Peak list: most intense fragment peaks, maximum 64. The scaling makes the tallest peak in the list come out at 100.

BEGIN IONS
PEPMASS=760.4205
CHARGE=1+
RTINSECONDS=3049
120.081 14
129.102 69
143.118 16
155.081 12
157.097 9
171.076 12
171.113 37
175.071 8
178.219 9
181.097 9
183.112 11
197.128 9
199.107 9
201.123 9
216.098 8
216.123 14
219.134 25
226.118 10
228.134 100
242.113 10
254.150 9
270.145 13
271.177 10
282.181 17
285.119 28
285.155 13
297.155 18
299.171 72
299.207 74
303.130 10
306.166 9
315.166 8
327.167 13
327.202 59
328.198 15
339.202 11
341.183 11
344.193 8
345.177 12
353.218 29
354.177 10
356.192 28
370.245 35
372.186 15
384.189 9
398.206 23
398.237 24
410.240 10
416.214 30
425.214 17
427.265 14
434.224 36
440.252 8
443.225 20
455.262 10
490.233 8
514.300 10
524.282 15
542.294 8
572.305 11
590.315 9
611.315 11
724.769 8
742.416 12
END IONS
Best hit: AVGVAGSSL
Confidence: 99%
PTMs: none; Molecular formula: C32H57N9O12; Calculated mass: 759.4127 Da; Protein: Protein LSM14 homolog A (LSM14A, Q8ND56); Precursor neutral mass: 759.413 Da; Residues whose order the peaks leave open: A1-V2, S8-L9
Peak assignments: b3 = 228.134; a4 = 299.207; b4 = 327.202; b2 = 171.113; y5 = 434.224; a5 = 370.245; y5-H2O = 416.214; y2 = 219.134; b5 = 398.237; a2 = 143.118; b7-H2O = 524.282; a6 = 427.265; int. GVAG = 285.155; y4-H2O = 345.177; p-H2O = 742.416; y7-H2O = 572.305; b8-H2O = 611.315; int. AGSS = 303.130; a7 = 514.300; b6 = 455.262; y2-H2O = 201.123; y3 = 306.166; y7 = 590.315; int. AGS = 216.098; b7 = 542.294; int. VAGS = 315.166

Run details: The sample under study is from Homo sapiens. Enzyme field: none; sample not digested. Run on Orbitrap Fusion Lumos, fragmented with HCD.